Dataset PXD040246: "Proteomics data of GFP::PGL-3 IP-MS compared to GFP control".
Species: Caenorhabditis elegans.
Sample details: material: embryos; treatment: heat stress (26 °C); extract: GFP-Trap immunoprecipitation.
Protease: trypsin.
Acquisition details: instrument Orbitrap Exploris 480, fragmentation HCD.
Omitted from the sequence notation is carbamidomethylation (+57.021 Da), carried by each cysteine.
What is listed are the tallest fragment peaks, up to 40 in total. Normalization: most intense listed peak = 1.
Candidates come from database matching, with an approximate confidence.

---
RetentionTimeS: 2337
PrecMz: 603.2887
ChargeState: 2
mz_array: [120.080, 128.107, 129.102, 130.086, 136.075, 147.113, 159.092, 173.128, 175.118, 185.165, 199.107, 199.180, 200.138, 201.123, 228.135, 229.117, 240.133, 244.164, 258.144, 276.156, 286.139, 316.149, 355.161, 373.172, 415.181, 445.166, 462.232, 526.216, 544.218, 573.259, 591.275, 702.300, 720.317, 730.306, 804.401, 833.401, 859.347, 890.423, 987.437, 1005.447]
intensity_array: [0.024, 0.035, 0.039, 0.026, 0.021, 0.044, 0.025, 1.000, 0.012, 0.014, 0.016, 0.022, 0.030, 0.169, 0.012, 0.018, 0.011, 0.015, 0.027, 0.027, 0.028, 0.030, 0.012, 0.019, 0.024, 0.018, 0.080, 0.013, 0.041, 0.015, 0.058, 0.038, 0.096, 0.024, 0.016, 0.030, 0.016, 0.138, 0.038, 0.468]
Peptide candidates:
1. SIDGLEEWEK (confidence 0.99)
Modified residues: none
Formula: C53H80N12O20
Calculated monoisotopic mass: 1204.5612 Da
Bond coverage: 8 of 9
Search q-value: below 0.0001
Neutral mass: 1204.563 Da
Stretches of unproven order: S1-I2
Ions assigned: 147.113: y1; 276.156: y2; 462.232: y3; 591.275: y4; 720.317: y5; 833.401: y6; 890.423: y7; 1005.447: y8; 201.123: b2; 316.149: b3; 373.172: b4; 129.102: y1-H2O; 130.086: y1-NH3; 258.144: y2-H2O; 573.259: y4-H2O; 702.300: y5-H2O; 987.437: y8-H2O; 355.161: b4-H2O; 173.128: a2; 229.117: int ID; 286.139: int IDG; 415.181: int DGLE; 159.092: imm. W